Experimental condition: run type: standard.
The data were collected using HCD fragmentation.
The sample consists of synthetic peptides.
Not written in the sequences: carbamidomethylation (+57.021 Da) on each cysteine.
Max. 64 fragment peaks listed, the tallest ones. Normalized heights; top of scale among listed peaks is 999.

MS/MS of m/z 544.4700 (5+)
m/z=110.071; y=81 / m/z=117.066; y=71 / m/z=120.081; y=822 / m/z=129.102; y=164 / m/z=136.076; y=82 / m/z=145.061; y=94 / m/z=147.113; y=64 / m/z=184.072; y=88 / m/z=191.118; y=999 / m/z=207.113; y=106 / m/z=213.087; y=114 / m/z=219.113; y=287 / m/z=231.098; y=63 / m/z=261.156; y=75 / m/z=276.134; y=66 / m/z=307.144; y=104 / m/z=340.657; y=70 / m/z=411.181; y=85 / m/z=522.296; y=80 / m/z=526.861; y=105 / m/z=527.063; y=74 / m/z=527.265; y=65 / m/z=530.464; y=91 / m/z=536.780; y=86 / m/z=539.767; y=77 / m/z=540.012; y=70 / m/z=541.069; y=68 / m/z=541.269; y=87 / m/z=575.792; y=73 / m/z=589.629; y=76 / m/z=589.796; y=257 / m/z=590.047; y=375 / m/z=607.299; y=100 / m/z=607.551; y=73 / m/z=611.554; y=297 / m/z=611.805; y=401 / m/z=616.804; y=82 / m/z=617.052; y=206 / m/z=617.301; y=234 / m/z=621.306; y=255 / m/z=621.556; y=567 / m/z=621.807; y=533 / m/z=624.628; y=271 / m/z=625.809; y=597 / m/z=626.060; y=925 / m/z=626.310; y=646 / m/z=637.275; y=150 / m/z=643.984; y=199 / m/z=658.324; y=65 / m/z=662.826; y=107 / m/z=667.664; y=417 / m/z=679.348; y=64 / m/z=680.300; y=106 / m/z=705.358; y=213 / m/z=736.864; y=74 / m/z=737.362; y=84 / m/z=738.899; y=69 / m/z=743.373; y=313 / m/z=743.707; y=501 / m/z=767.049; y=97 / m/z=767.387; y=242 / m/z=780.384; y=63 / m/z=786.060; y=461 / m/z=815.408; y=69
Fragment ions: y1 at 147.11; y2 at 307.14; y5 at 680.30; y5++ at 340.66; y13++ at 815.41; y14+++ at 589.63; y15+++ at 643.98; y16+++ at 667.66; y17+++ at 705.36; y18+++ at 743.37; y19+++ at 767.05; y20+++ at 786.06; b2 at 219.11; b3 at 276.13; y1-H2O at 129.10; a2 at 191.12; parent-NH3^5 at 541.07; imm H at 110.07; imm F at 120.08; imm Y at 136.08; parent-NH3^5 isotope at 541.27; y18+++ isotope at 743.71; y19+++ isotope at 767.39
Suggested sequence: AFGSGANLAYHQRIHTGEKPFECK
Posterior probability: 99%
Chemical formula: C120H180N36O35S
Calculated monoisotopic mass: 2717.3133 Da
Share of listed intensity explained: 41%
Measured neutral mass: 2717.314 Da
Order not shown by the fragments: A1-F2, Q12-K19, P20-E22